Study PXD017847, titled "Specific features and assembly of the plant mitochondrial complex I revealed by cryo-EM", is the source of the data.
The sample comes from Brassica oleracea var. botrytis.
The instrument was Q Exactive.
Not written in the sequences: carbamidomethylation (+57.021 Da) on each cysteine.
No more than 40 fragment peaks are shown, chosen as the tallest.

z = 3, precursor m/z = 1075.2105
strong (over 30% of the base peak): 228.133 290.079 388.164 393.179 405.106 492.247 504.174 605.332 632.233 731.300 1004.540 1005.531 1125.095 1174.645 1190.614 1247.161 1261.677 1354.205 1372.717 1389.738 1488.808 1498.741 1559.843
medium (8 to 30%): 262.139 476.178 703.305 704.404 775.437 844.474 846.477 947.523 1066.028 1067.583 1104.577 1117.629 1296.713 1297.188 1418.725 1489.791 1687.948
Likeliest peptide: NICEDVLMDFDALKAVQSGLGTAAVIVMDK - 99%
Monoisotopic mass: 3222.5975 Da
Precursor mass error: +3.8 ppm
Intensity explained: 93%
Bond coverage: 24 of 29
Residues the ladder does not order: N1-I2, F10-L13, D29-K30
Annotated peaks: 228.133 (b2+) | 262.139 (y2+) | 290.079 (int(CE)) | 388.164 (b3+) | 393.179 (y3+) | 405.106 (int(CED)) | 492.247 (y4+) | 504.174 (int(CEDV)) | 605.332 (y5+) | 632.233 (b5+) | 703.305 (a6+) | 704.404 (y6+) | 731.300 (b6+) | 775.437 (y7+) | 844.474 (y17++) | 846.477 (y8+) | 947.523 (y9+) | 1004.540 (y10+) | 1005.531 (y10+ isotope) | 1067.583 (y21++) | 1117.629 (y11+) | 1125.095 (y22++) | 1174.645 (y12+) | 1190.614 (y23++) | 1247.161 (y24++) | 1261.677 (y13+) | 1354.205 (y26++) | 1372.717 (y14-NH3+) | 1389.738 (y14+) | 1418.725 (y27++) | 1488.808 (y15+) | 1489.791 (y15+ isotope) | 1498.741 (y28++) | 1559.843 (y16+) | 1687.948 (y17+)